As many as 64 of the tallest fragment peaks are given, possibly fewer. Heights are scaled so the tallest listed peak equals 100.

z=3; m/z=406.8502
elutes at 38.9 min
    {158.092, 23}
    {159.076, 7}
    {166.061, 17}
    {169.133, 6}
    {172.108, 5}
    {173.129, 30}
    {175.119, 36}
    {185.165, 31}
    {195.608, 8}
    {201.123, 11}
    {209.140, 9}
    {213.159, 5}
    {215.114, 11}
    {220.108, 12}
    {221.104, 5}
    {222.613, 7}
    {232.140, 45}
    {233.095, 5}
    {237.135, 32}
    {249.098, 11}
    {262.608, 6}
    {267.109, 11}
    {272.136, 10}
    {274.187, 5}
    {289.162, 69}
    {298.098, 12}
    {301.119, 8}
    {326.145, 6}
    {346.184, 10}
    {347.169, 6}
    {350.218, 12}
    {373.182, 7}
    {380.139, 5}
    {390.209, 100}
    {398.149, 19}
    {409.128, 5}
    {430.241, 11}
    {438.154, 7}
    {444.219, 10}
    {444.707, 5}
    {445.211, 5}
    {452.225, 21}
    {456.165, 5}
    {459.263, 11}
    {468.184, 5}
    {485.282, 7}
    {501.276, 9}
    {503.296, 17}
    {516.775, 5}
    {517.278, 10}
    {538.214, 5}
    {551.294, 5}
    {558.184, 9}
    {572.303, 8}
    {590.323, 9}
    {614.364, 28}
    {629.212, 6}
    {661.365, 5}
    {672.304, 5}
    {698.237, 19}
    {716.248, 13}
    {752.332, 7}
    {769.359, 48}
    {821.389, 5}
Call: MEHC(cam)ASLTGGR
Estimated confidence: 99%
Competing matches: none
Chemical formula: C47H79N17O17S2 | Calculated mass: 1217.5281 Da | Error: +0.5 ppm | Matched intensity: 57% | Backbone bonds with an ion: 8 of 10 | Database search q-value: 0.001 | Taxon: Ruegeria pomeroyi | Precursor neutral mass: 1217.529 Da | Order not shown by the fragments: M1-H3
Matched peaks:
m/z 175.119: y1
m/z 232.140: y2
m/z 289.162: y3
m/z 390.209: y4
m/z 195.608: y4++
m/z 503.296: y5
m/z 590.323: y6
m/z 661.365: y7
m/z 821.389: y8
m/z 398.149: b3
m/z 558.184: b4
m/z 629.212: b5
m/z 716.248: b6
m/z 158.092: y1-NH3
m/z 215.114: y2-NH3
m/z 272.136: y3-NH3
m/z 373.182: y4-NH3
m/z 485.282: y5-H2O
m/z 380.139: b3-H2O
m/z 698.237: b6-H2O
m/z 233.095: a2
m/z 159.076: AS internal
m/z 173.129: SL-CO internal
m/z 201.123: SL internal
m/z 249.098: EH-H2O internal
m/z 267.109: EH internal
m/z 298.098: HC(cam) internal
m/z 456.165: HC(cam)AS internal

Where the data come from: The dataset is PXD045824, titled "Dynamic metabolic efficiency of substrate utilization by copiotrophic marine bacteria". The study's record names Alteromonas macleodii and Ruegeria pomeroyi DSS-3. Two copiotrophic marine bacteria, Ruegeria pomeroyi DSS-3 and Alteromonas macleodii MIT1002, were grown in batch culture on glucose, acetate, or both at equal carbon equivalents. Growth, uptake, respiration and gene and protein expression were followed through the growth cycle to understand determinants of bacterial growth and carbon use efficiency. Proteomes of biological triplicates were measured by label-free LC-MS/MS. Experimental condition: strain: DSS-3; material: cells; medium: acetate. Peptides were produced with trypsin as the protease. Source instrument: Orbitrap Fusion.